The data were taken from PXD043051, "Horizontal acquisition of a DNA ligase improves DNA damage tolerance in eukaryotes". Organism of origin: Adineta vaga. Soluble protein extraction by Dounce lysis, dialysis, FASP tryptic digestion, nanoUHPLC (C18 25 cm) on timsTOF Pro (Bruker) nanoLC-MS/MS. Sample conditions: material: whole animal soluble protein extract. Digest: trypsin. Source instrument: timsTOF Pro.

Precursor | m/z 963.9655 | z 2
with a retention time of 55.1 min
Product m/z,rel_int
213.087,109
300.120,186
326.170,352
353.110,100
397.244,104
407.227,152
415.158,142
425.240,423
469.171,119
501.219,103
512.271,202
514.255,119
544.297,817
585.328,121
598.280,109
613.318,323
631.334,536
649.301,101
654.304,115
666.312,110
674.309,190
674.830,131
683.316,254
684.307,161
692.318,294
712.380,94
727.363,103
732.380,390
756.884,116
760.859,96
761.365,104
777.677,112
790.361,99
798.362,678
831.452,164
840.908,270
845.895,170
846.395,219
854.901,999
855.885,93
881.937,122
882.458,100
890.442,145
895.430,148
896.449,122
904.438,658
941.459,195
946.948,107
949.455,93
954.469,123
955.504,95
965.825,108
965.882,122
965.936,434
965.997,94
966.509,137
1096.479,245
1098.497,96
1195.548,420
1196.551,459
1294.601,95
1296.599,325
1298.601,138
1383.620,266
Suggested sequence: NDANPQTHAFVTSPDLVT - probable, 90%
Calculated mass: 1925.9119 Da | Explained intensity: 65% | Cleavage: one end was not made by the enzyme
Labelled peaks: 544.297 y5, 631.334 y6, 732.380 y7, 831.452 y8, 756.884 y14(2+), 415.158 b4, 1096.479 b10, 1195.548 b11, 598.280 b11(2+), 1296.599 b12, 1383.620 b13, 692.318 b13(2+), 798.362 b15(2+), 854.901 b16(2+), 904.438 b17(2+), 613.318 y6-H2O, 840.908 y16-NH3(2+), 683.316 b13-H2O(2+), 845.895 b16-H2O(2+), 846.395 b16-NH3(2+), 895.430 b17-H2O(2+), 213.087 int PD, 300.120 int SPD, 326.170 int PDL, 425.240 int PDLV, 1196.551 b11 M+1